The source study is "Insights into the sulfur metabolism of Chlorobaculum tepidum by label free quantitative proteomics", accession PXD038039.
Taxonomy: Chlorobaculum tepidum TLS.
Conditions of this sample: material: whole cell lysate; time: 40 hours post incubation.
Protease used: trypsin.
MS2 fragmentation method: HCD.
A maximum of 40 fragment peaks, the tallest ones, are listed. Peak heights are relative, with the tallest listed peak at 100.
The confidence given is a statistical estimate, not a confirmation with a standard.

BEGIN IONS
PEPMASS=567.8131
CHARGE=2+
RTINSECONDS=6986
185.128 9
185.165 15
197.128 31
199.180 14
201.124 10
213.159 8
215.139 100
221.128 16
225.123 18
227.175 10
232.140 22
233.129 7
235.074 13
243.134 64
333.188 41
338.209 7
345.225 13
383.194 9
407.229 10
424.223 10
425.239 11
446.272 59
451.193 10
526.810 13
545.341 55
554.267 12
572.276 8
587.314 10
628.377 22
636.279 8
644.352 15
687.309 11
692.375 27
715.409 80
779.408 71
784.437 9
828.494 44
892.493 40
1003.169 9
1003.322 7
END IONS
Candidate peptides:
#1 ELLSM[+15.9949]VITGR	firm
Modified residues: oxidation on M5; Formula: C48H87N13O16S; Calculated monoisotopic mass: 1133.6114 Da; Error: +0.2 ppm; Explained intensity: 78%; Bond coverage: 7 of 9; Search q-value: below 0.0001; Protein match: Phenylalanine--tRNA ligase beta subunit (pheT, Q8KEF9); Protein positions: 599-608; Residues whose order the peaks leave open: E1-L2, G9-R10
Ions assigned:
int. VI-28	185.165
int. LL-28	199.180
int. LS	201.124
int. VI	213.159
a2	215.139
b2-18	225.123
int. LL	227.175
y2	232.140
int. SM[+15.9949]	235.074
b2	243.134
y3	333.188
b3-18	338.209
b4-18	425.239
y4	446.272
y5	545.341
b5-18	572.276
y6-64	628.377
y6	692.375
y7-64	715.409
y7	779.408
y8-64	828.494
y8	892.493